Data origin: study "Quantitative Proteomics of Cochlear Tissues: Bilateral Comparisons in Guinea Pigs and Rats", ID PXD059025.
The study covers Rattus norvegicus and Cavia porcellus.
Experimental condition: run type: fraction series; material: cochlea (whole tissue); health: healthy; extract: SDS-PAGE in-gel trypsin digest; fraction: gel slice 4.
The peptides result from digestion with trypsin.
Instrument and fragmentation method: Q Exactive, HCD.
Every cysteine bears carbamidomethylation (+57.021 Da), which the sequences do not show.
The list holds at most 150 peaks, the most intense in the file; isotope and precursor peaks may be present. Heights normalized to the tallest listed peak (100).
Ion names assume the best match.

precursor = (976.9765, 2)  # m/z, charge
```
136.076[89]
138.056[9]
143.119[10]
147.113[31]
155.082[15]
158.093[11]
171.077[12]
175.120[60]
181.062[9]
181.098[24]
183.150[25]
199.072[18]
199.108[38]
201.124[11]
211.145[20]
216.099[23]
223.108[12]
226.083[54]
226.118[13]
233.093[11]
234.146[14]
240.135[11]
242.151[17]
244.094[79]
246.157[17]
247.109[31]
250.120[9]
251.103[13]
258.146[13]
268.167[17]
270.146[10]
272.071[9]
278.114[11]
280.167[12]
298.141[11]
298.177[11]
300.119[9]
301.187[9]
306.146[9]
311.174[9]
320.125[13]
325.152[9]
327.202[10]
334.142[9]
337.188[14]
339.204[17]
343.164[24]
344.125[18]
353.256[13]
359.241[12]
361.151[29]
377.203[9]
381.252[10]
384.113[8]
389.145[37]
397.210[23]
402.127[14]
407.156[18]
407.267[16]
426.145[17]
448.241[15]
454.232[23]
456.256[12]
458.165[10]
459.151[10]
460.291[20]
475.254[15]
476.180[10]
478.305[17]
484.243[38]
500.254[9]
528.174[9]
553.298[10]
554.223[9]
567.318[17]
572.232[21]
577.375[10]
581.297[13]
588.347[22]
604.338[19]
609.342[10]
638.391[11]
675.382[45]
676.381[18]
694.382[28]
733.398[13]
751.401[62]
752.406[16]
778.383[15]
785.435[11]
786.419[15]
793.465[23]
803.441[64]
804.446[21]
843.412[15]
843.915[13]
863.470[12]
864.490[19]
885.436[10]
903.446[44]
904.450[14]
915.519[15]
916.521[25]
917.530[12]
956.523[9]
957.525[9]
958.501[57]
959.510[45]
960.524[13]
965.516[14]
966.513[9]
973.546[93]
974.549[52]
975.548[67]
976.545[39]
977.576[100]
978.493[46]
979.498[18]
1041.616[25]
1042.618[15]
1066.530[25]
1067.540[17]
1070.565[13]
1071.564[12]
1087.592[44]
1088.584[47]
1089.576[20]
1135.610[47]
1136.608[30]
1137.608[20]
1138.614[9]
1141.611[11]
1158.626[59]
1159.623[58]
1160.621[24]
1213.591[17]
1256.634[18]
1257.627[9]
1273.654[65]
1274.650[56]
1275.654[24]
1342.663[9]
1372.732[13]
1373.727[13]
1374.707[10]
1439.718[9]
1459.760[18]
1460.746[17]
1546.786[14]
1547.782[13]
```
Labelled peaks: 973.546 (y9), 136.076 (immonium Y), 244.094 (b2), 1273.654 (y12), 803.441 (y7), 175.120 (y1), 1158.626 (y11), 1159.623 (y11 iso1), 1274.650 (y12 iso1), 226.083 (b2-H2O), 974.549 (y9 iso1), 675.382 (y6), 1087.592 (y10), 903.446 (y17-H2O++), 389.145 (b3-H2O), 916.521 (y8), 1275.654 (y12 iso2), 1160.621 (y11 iso2), 216.099 (a2), 588.347 (y5), 804.446 (y7 iso1), 460.291 (y4), 1256.634 (y12-NH3), 676.381 (y6 iso1), 407.156 (b3), 1459.760 (y14), 242.151 (internal-IQ), 246.157 (y2), 786.419 (y7-NH3), 1546.786 (y15), 1372.732 (y13), 1373.727 (y13 iso1), 251.103 (internal-YS), 1070.565 (y10-NH3), 1547.782 (y15 iso1), 359.241 (y3), 223.108 (internal-YS-CO), 917.530 (y8 iso1), 1071.564 (y10-NH3 iso1), 1141.611 (y11-NH3), 233.093 (internal-YS-H2O), 158.093 (y1-NH3), 785.435 (y7-H2O), 278.114 (internal-NY), 476.180 (b4-H2O), 957.525 (y9-NH3 iso1), 1257.627 (y12-NH3 iso1), 956.523 (y9-NH3), 250.120 (internal-NY-CO)
Proposed peptide: ENYSSVDANGIQSQTLAR
Probability correct: 99%
Modified residues: none
Calculated mass: 1951.9235 Da
Precursor mass error: +7.6 ppm
Backbone bonds with an ion: 16 of 17
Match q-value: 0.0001
Taxon: Cavia porcellus
Observed mass: 1951.938 Da
Order not shown by the fragments: E1-N2